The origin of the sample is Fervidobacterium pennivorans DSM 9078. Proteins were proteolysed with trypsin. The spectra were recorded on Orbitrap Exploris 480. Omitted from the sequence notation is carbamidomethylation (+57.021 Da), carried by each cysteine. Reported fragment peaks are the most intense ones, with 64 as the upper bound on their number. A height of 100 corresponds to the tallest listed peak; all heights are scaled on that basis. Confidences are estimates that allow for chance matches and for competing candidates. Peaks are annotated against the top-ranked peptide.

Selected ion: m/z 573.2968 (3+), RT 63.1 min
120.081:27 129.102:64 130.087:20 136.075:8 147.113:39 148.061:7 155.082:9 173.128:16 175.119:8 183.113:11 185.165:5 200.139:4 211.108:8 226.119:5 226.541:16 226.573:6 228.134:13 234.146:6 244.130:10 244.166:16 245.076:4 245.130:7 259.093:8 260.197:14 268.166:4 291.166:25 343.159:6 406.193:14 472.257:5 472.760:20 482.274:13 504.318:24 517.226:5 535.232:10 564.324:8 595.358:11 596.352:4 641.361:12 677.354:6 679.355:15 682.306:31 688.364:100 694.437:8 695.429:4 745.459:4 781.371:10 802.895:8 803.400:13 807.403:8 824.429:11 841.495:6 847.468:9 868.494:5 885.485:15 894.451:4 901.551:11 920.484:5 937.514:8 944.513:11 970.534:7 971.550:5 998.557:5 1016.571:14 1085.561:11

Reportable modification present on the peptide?
Modifications to report: none.

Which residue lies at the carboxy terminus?
Lysine, symbol K.

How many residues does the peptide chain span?
Number of residues: 15.

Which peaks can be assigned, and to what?
147.113 y1 +K | 234.146 y2 +S | 291.166 y3 +G | 406.193 y4 +D | 535.232 y5 +E | 682.306 y6 +F | 781.371 y7 +V | 894.451 y8 +L | 688.364 y12++ | 802.895 y14++ +ND | 228.134 b2 +LN | 343.159 b3 +D | 824.429 b7 | 937.514 b8 +L | 129.102 y1-H2O | 130.087 y1-NH3 | 517.226 y5-H2O | 679.355 y12-H2O++ | 211.108 b2-NH3 | 807.403 b7-NH3 | 920.484 b8-NH3 | 200.139 a2 | 245.076 ED internal | 482.274 PRVE internal | 595.358 PRVEL internal | 120.081 imm F | 803.400 y14++ iso1

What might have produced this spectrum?
LNDPRVELVFEDGSK [99%]

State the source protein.
Polyamine aminopropyltransferase (speE, H9UE58), residues 136 to 150.

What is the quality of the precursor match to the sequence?
theoretical_mz=573.2967; error=+0.2 ppm.